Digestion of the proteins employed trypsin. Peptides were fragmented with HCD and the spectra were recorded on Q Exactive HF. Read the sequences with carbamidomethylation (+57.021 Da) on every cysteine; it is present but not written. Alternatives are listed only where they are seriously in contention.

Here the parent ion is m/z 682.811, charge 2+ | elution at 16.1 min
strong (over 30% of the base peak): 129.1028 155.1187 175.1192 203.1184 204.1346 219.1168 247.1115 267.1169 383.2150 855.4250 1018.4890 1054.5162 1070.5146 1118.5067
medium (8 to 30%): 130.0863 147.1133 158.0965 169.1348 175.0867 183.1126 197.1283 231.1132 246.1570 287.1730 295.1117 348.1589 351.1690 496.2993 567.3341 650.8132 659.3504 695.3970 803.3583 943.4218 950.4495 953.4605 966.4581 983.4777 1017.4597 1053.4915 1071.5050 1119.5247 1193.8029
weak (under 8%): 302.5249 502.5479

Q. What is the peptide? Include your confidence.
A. M[+15.9949]FSQCQAIHAR
Match probability: 99%
Not ruled out: none in contention

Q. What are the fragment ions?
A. 175.1192 y1; 246.1570 y2; 383.2150 y3; 496.2993 y4; 567.3341 y5; 695.3970 y6; 855.4250 y7; 983.4777 y8; 1070.5146 y9; 295.1117 b2; 966.4581 y8-NH3; 1053.4915 y9-NH3; 231.1132 b2-CH4SO; 267.1169 a2; 650.8132 precursor-CH4SO++

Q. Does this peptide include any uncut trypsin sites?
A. No missed sites.

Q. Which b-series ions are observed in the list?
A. b2.

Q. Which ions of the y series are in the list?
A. y1, y2, y3, y4, y5, y6, y7, y8 and y9.